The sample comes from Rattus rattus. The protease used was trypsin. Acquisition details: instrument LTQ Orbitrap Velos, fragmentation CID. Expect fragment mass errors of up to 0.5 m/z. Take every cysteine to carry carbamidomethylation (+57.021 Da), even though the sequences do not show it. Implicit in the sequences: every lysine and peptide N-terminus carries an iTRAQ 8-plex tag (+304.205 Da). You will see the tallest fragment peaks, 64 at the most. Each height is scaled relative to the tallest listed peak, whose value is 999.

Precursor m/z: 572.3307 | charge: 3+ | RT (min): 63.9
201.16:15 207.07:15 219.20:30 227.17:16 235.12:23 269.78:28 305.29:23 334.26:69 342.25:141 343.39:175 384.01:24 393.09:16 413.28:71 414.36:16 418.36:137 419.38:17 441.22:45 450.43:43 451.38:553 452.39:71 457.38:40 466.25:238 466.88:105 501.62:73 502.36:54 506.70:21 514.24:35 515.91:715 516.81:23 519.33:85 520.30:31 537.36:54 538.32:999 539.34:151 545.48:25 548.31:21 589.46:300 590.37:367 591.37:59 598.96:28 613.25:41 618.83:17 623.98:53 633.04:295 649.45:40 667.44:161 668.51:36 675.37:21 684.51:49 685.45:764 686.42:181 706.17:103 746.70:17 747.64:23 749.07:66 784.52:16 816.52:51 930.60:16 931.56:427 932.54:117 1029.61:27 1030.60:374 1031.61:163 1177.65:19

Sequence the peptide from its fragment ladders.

Since the precursor at m/z 572.3307 has charge 3+, its neutral mass is 1713.970 Da.

y ions, from the C-terminus, starting at water plus a proton (19.018):
y1 451.38: +432.36 = K(+304.21)
y2 538.32: +86.94 = S
y3 685.45: +147.13 = F
y4 784.52: +99.07 = V
Interval from the last y ion to the full peptide (MH+): 930.46 = a gap, left open

b-ion series, N-terminus onward, starting at 1.007 (a proton):
b1 418.36: +417.35 = L/I with the terminal +304.21
b2 519.33: +100.97 = T
b3 590.37: +71.04 = A
b5 816.52: +226.15 = a mass that would fit E + P, or L/I + L/I
b6 931.56: +115.04 = D
b7 1030.60: +99.04 = V
b8 1177.65: +147.05 = F
Last b ion to MH+ minus water: 519.32 = a mass that would fit K(+304.21) + S

Result: LTA[226.15 Da]DVFSK, incomplete where a mass is shown. Mass does not tell L from I, so L stands for either.

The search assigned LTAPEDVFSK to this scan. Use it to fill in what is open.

PE weighs 226.095, for the gap of 226.15.
The whole peptide comes to 1713.976 Da, against 1713.970 measured.

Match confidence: near certain, 99%
Assigned peaks:
269.78,y2^2
343.39,y3^2
418.36,b1
419.38,b1 M+1
450.43,y5^2
451.38,y1
452.39,y1 M+1
457.38,b6-H2O^2
466.25,b6^2
515.91,b7^2
519.33,b2
538.32,y2
539.34,y2 M+1
589.46,b8^2
590.37,b3
591.37,b3 M+1
598.96,y8^2
623.98,b9-H2O^2
633.04,b9^2
649.45,y9^2
667.44,y3-H2O
685.45,y3
686.42,y3 M+1
784.52,y4
816.52,b5
931.56,b6
932.54,b6 M+1
1030.60,b7
1031.61,b7 M+1
1177.65,b8